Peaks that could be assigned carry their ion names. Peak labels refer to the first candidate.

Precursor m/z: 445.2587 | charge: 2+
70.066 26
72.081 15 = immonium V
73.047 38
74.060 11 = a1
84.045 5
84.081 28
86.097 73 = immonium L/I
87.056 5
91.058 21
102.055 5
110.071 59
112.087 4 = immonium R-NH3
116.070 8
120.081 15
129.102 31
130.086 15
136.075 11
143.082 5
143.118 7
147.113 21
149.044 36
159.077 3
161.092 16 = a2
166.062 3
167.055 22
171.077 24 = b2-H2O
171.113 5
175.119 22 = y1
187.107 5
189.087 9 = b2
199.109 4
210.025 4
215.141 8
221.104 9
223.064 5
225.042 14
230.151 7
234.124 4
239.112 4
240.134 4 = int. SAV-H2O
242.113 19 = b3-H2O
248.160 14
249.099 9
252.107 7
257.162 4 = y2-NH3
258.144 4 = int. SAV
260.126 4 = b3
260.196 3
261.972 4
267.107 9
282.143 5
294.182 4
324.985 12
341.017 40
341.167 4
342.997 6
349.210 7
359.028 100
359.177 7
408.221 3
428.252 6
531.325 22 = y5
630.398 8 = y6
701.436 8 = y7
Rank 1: TSAVGSLVR (near certain, 99%)
Modified residues: none | Elemental formula: C37H68N12O13 | Precursor mass error: -0.0 ppm | Intensity explained: 27% | Bonds covered: 4 of 8 | From protein: Phakinin (Bfsp2, Q6NVD9) | Location: 45-53 | Species: Mus musculus | Precursor neutral mass: 888.503 Da

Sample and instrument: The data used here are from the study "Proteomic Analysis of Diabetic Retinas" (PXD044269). The biological material was derived from Mus musculus. Conditions of this sample: strain: C57BL/6J; material: retina; extract: global proteome (no glycan enrichment). Protein digestion was performed with trypsin. Measured on LTQ Orbitrap Velos (HCD).